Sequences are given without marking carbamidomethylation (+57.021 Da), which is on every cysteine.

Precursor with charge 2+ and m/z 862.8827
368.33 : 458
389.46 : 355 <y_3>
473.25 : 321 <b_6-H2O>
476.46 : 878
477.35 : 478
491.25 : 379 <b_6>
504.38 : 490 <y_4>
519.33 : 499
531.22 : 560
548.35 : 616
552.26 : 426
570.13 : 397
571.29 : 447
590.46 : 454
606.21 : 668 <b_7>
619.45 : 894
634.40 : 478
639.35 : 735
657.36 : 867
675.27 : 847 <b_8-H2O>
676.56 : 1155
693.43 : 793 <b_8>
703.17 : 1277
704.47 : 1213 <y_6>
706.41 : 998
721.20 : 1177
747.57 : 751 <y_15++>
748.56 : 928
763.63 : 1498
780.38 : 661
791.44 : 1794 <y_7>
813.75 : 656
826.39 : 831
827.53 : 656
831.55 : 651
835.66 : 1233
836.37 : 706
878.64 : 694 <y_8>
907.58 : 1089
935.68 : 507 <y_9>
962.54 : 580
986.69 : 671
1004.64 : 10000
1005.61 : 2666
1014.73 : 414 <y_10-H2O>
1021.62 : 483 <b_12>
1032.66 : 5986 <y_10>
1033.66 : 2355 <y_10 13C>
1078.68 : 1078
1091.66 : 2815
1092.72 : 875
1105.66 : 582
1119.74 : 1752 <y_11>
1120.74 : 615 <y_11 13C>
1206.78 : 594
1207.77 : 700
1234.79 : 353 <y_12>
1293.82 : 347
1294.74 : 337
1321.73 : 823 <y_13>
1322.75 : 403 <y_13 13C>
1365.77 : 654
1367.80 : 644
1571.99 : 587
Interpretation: GSSGDSDSPGSSSLS[Formyl]LTR
Match probability: 25%
Also possible: GSSGDSDSPGSSS[Formyl]LSLTR (confidence 25%); GSSGDSDS[Formyl]PGSSSLSLTR (confidence 15%); GSSGDSDSPGSSSLSLT[Formyl]R (confidence 10%)

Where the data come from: This one is from Homo sapiens. Enzymatic digestion was performed using trypsin. Analysis was carried out on LTQ Orbitrap Velos. The fragment scans are low resolution (about ±0.5 m/z).